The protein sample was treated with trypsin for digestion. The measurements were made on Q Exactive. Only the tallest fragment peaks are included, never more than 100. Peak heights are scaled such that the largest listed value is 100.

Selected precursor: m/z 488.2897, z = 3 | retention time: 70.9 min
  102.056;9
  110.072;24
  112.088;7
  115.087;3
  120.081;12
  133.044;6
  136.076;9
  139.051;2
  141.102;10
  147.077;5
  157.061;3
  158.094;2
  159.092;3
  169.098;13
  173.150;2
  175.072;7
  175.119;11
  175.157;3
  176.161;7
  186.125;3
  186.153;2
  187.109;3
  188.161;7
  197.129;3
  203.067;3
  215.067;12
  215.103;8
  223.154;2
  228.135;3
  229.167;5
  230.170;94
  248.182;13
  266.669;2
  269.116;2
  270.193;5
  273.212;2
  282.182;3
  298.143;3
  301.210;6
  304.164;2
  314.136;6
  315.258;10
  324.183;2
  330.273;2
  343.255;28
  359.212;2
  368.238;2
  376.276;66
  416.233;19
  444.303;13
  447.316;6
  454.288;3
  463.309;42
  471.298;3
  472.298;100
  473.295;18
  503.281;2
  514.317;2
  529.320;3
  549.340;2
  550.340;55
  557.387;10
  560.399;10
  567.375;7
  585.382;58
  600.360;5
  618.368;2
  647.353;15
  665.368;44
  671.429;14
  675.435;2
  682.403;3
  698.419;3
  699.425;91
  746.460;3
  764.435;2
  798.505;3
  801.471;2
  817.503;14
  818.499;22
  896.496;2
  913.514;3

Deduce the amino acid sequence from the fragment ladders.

The precursor at m/z 488.2897, charge 3+, has a neutral mass of 1461.847 Da.

Series: y; read from: C-terminus; start: water plus a proton (19.018):
y1 376.276: +357.258 = K(+229.16)
y2 463.309: +87.033 = S
y3 550.340: +87.031 = S
y4 665.368: +115.028 = D
y5 764.435: +99.067 = V
The whole peptide (MH+) lies 698.42 above the last y ion, matching a gap, left open

With a proton (1.007) as the starting point, the b ladder from the N-terminus reads:
b1 343.255: +342.248 = L/I with the terminal +229.16
b2 472.298: +129.043 = E
b3 585.382: +113.084 = L/I
b4 699.425: +114.043 = N
b6 913.514: +214.089 = a gap, perhaps D + V
Difference between MH+ less water and the last b ion: 531.33 = a gap, left open

The peptide matched here is [TMT6plex]-LELNVDSSK[TMT6plex]; its mass is calculated as 1461.844 Da. Note that the steps do not separate L from I.

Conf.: 0.99
Identified fragments: [(376.276, "y1"), (463.309, "y2"), (550.340, "y3"), (665.368, "y4"), (764.435, "y5"), (343.255, "b1"), (472.298, "b2"), (585.382, "b3"), (699.425, "b4"), (913.514, "b6"), (223.154, "y2-H2O++"), (266.669, "y3-H2O++"), (647.353, "y4-H2O"), (324.183, "y4-H2O++"), (454.288, "b2-H2O"), (567.375, "b3-H2O"), (682.403, "b4-NH3"), (896.496, "b6-NH3"), (315.258, "a1"), (444.303, "a2"), (557.387, "a3"), (671.429, "a4"), (147.077, "int(SS-CO)"), (157.061, "int(SS-H2O)"), (175.072, "int(SS)"), (187.109, "int(VD-CO)"), (203.067, "int(DS)"), (215.103, "int(VD)"), (228.135, "int(LN)"), (102.056, "imm. E"), (230.170, "intact tag")]